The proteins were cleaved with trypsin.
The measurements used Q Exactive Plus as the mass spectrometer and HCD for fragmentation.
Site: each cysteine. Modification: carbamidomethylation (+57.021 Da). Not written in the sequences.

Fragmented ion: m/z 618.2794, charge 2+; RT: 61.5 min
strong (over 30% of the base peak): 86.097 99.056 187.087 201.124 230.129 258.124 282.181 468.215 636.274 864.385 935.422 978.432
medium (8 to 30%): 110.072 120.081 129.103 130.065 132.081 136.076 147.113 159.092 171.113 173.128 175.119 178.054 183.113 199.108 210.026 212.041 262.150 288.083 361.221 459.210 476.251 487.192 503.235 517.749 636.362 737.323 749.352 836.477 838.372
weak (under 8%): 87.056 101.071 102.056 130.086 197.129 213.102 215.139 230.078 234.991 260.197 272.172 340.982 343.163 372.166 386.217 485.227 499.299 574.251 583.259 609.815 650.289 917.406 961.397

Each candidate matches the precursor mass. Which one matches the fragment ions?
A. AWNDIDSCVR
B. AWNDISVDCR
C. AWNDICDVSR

C - AWNDICDVSR. The counts of b and y ions that match are 8 for A, 8 for B and 11 for C.

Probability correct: 99%
Peak assignments:
  978.432 y8
  258.124 b2
  230.129 a2
  86.097 immonium L/I
  636.274 y5
  864.385 y7
  175.119 y1
  749.352 y6
  159.092 immonium W
  487.192 b4
  361.221 y3
  476.251 y4
  262.150 y2
  87.056 immonium N
  961.397 y8-NH3
  372.166 b3
  583.259 b5-NH3
  343.163 internal NDI
  574.251 y9-NH3²⁺